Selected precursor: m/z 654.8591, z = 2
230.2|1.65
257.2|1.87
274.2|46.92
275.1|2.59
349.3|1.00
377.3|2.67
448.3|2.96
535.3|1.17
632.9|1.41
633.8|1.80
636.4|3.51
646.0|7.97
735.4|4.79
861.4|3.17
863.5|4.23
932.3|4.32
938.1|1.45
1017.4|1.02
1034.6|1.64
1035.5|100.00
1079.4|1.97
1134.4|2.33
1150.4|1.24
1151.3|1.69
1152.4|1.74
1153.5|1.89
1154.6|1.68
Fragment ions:
274.2	y2 +VR
861.4	y8
932.3	y9 +A
377.3	b1 +[TMT6plex]-F
448.3	b2 +A
535.3	b3 +S
636.4	b4 +T
735.4	b5 +V
863.5	b6 +Q
1035.5	b8 +GD
1134.4	b9 +V
646.0	parent-H2O²⁺
Possible sequences:
1) [TMT6plex]-FASTVQGDVR: 99%
Modified residues: a TMT 6/10/11-plex tag on the N-terminus
Formula: C54[13C]4H94N15[15N]O18
Precursor error: -0.0 ppm
Share of listed intensity explained: 88%
Species: Mus musculus
Order not shown by the fragments: G7-D8

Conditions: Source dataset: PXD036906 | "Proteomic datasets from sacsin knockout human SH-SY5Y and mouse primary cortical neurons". Biological source: Mus musculus. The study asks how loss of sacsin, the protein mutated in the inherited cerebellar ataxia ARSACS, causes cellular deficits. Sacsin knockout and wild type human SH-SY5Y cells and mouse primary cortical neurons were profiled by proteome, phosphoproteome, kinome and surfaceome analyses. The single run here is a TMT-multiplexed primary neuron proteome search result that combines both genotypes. The proteins were cleaved with trypsin. Which fragmentation method? CID. Fragment tolerance: 0.5 m/z.